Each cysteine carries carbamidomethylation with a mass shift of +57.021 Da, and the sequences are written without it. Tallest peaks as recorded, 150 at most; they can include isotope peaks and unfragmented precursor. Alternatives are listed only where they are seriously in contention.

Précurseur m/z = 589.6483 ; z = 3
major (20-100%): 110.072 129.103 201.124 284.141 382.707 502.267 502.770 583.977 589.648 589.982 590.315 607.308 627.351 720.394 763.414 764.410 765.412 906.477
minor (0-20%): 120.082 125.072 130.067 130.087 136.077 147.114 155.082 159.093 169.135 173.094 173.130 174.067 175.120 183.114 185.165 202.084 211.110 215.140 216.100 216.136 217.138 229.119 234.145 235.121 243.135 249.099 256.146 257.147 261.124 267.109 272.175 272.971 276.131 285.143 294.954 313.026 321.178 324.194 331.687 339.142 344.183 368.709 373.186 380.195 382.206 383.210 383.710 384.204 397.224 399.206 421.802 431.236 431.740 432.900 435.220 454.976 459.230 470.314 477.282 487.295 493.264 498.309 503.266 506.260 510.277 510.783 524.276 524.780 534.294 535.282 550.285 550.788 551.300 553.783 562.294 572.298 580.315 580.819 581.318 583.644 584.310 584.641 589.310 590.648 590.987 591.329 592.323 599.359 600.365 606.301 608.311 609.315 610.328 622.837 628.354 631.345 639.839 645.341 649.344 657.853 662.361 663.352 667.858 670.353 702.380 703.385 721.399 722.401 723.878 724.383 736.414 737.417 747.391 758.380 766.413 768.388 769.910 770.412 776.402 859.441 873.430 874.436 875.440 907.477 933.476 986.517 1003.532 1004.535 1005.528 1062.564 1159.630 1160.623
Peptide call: REVLEHPWITANSSK [0.99]
Modified residues: none | Monoisotopic mass: 1765.9111 Da | Matched intensity: 77% | From protein: Aurora kinase A (AURKA, O14965) | Position in protein: 375-389 | Protein's organism: Homo sapiens
Interpreted peaks: 147.11 [y(1)], 234.15 [y(2)], 321.18 [y(3)], 435.22 [y(4)], 506.26 [y(5)], 607.31 [y(6)], 720.39 [y(7)], 906.48 [y(8)], 1003.53 [y(9)], 502.27 [y(9)++], 498.31 [b(4)], 627.35 [b(5)], 764.41 [b(6)], 382.71 [b(6)++], 431.24 [b(7)++], 524.28 [b(8)++], 580.82 [b(9)++], 631.35 [b(10)++], 723.88 [b(12)++], 129.10 [y(1)-H2O], 130.09 [y(1)-NH3], 216.14 [y(2)-H2O], 702.38 [y(7)-H2O], 493.26 [y(9)-H2O++], 610.33 [b(5)-NH3], 747.39 [b(6)-NH3], 657.85 [b(11)-H2O++], 470.31 [a(4)], 599.36 [a(5)], 736.41 [a(6)], 583.64 [precursor-H2O+++], 583.98 [precursor-NH3+++], 589.65 [precursor+++], 155.08 [internal-TA-H2O], 173.09 [internal-TA], 201.12 [internal-EV-CO], 202.08 [internal-NS], 211.11 [internal-EV-H2O], 215.14 [internal-IT], 229.12 [internal-EV], 235.12 [internal-HP], 243.14 [internal-LE], 249.10 [internal-EH-H2O], 256.15 [internal-PW-CO], 267.11 [internal-EH], 284.14 [internal-PW], 380.20 [internal-LEH], 397.22 [internal-PWI], 110.07 [Imm-H], 159.09 [Imm-W], 257.15 [internal-PW-CO 13C], 285.14 [internal-PW 13C], 383.21 [b(6)++ 13C], 383.71 [b(6)++ 13C2], 431.74 [b(7)++ 13C], 502.77 [y(9)++ 13C], 524.78 [b(8)++ 13C], 581.32 [b(9)++ 13C], 584.31 [precursor-NH3+++ 13C], 584.64 [precursor-NH3+++ 13C2], 589.98 [precursor+++ 13C], 590.32 [precursor+++ 13C2], 590.65 [precursor+++ 13C3], 600.37 [a(5) 13C], 608.31 [y(6) 13C], 628.35 [b(5) 13C], 703.39 [y(7)-H2O 13C], 721.40 [y(7) 13C], 722.40 [y(7) 13C2], 737.42 [a(6) 13C], 765.41 [b(6) 13C], 766.41 [b(6) 13C2], 907.48 [y(8) 13C], 1004.54 [y(9) 13C]

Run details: The sample is from Homo sapiens. Acquired with HCD fragmentation.